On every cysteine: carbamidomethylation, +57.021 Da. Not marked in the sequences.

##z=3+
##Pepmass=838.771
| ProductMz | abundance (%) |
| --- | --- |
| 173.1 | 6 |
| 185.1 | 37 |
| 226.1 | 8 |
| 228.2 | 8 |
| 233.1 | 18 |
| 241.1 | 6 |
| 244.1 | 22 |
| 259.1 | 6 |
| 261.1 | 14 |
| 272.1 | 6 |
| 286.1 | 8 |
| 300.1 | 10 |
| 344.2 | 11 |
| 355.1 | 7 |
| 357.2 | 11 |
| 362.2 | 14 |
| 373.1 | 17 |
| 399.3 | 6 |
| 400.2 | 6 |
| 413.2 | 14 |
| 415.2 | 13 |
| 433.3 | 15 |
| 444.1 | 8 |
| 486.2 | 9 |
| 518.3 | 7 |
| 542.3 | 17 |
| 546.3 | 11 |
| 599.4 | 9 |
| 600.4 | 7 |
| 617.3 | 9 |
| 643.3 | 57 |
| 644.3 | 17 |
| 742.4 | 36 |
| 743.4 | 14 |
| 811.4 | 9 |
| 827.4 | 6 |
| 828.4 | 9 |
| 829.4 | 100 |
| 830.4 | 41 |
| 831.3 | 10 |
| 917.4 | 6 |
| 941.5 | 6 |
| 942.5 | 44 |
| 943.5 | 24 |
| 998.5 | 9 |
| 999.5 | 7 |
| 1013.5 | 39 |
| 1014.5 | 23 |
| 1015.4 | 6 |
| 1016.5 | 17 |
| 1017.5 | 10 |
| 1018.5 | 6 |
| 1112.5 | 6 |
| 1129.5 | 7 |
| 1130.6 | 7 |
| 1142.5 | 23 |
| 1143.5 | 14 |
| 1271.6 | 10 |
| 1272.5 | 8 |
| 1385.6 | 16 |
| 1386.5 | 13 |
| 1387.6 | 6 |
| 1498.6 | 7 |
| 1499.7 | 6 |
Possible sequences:
#1 FLTALAQDGVINEEALSVTELDR[Label:13C(6)15N(4)] 0.99
Formula: C103[13C]6H178N24[15N]4O39
Share of listed intensity explained: 80%
Bonds covered: 20 of 22
Neutral mass: 2513.291 Da
Marked peaks: 185.1 -> y(1), 233.1 -> a(2), 261.1 -> b(2), 272.1 -> y(4)²⁺, 300.1 -> y(2), 344.2 -> b(3)-H2O, 362.2 -> b(3), 413.2 -> y(3), 415.2 -> b(4)-H2O or y(7)²⁺, 433.3 -> b(4), 518.3 -> a(5), 542.3 -> y(4), 546.3 -> b(5), 599.4 -> b(6)-H2O, 617.3 -> b(6), 643.3 -> y(5), 644.3 -> y(5) M+1, 742.4 -> y(6), 743.4 -> y(6) M+1, 811.4 -> y(7)-H2O, 828.4 -> y(15)²⁺, 829.4 -> y(7), 830.4 -> y(7) M+1, 917.4 -> b(9), 942.5 -> y(8), 943.5 -> y(8) M+1, 998.5 -> b(10)-H2O, 1013.5 -> y(9), 1014.5 -> y(9) M+1, 1016.5 -> b(10), 1017.5 -> b(10) M+1, 1129.5 -> b(11), 1142.5 -> y(10), 1143.5 -> y(10) M+1, 1271.6 -> y(11), 1272.5 -> y(11) M+1, 1385.6 -> y(12), 1386.5 -> y(12) M+1, 1498.6 -> y(13), 1499.7 -> y(13) M+1

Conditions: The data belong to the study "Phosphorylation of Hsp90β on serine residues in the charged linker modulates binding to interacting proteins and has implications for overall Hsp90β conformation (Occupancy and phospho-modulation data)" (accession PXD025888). Sample source (organism): Homo sapiens. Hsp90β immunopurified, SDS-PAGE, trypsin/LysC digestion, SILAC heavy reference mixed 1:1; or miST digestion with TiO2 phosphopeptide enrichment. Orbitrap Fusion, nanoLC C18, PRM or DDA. The peptides were measured on Orbitrap Fusion. Fragment masses are of low resolution, good to about 0.5 m/z.